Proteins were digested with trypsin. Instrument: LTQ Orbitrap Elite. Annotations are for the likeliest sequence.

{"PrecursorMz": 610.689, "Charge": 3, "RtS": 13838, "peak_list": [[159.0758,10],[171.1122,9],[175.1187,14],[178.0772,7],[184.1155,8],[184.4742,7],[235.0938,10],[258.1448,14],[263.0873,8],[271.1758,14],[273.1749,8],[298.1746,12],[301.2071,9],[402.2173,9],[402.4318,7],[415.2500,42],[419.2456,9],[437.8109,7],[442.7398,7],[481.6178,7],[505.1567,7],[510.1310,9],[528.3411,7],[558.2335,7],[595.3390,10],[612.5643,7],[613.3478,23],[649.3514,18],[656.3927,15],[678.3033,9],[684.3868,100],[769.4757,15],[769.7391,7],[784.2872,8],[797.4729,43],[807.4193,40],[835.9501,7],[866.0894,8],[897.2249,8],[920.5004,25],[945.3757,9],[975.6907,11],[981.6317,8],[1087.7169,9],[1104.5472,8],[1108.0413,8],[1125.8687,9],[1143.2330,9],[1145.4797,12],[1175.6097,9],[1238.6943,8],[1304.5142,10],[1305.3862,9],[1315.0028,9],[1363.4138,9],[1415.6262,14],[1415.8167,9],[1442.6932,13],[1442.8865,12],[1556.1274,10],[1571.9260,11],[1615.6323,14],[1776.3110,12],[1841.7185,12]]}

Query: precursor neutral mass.
1829.045 Da, i.e. (m/z − 1.00728) × 3.

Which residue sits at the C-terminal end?
R, that is, arginine.

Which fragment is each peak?
m/z 175.1187: y1
m/z 419.2456: y3
m/z 649.3514: y5
m/z 807.4193: y7
m/z 920.5004: y8
m/z 1415.8167: y13
m/z 301.2071: b1
m/z 415.2500: b2
m/z 613.3478: b4
m/z 684.3868: b5
m/z 797.4729: b6
m/z 271.1758: y2-NH3
m/z 402.2173: y3-NH3
m/z 595.3390: b4-H2O
m/z 656.3927: a5
m/z 769.4757: a6
m/z 159.0758: internal SA
m/z 171.1122: internal AV
m/z 235.0938: internal MM-CO
m/z 258.1448: internal SAV
m/z 263.0873: internal MM

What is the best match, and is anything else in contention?
#1 [TMT6plex]-ANPTALLLSAVMMLR [very strong, 99%]

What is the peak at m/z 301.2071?
m/z: 301.2071 | Ion: b1 | Description: the first residue (A), charge 1+

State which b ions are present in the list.
b1, b2, b4, b5 and b6.

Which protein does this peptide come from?
Isocitrate dehydrogenase [NAD] subunit, mitochondrial (MGAL_10B075138, A0A8B6CIE6), residues 302 to 316.

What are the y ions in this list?
y1, y3, y5, y7, y8 and y13.